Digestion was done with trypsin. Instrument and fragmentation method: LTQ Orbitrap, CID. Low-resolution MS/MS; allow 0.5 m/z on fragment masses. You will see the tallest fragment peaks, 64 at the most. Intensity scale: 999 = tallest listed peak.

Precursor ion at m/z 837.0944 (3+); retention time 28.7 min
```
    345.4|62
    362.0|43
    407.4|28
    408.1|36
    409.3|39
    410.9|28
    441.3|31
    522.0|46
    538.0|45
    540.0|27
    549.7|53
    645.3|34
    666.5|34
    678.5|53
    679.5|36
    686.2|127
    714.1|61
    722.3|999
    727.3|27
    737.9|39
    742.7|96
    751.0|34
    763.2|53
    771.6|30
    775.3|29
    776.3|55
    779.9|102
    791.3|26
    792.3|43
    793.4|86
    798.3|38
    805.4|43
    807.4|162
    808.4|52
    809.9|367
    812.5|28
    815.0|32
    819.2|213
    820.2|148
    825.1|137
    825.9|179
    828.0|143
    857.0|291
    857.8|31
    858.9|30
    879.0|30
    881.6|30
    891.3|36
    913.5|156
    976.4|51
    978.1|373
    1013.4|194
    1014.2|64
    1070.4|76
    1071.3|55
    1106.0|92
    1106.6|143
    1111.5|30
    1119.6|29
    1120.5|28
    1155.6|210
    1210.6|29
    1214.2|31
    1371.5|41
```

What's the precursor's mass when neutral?
The neutral mass is 2508.261 Da, from (m/z − 1.00728) × 3.

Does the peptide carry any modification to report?
Yes, the peptide carries oxidation on M15.

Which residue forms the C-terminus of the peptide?
The residue is arginine (R).

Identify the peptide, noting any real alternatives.
QAVANAEIVELPHVM(ox)VHDEVHR (confident)

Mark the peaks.
686.2 = y11++, 742.7 = y12++, 792.3 = y6, 807.4 = y13++, 809.9 = b15++, 857.0 = y14++, 913.5 = y15++, 978.1 = y16++, 1013.4 = y17++, 1106.0 = y19++, 1119.6 = y9-H2O, 1155.6 = y20++, 1371.5 = y11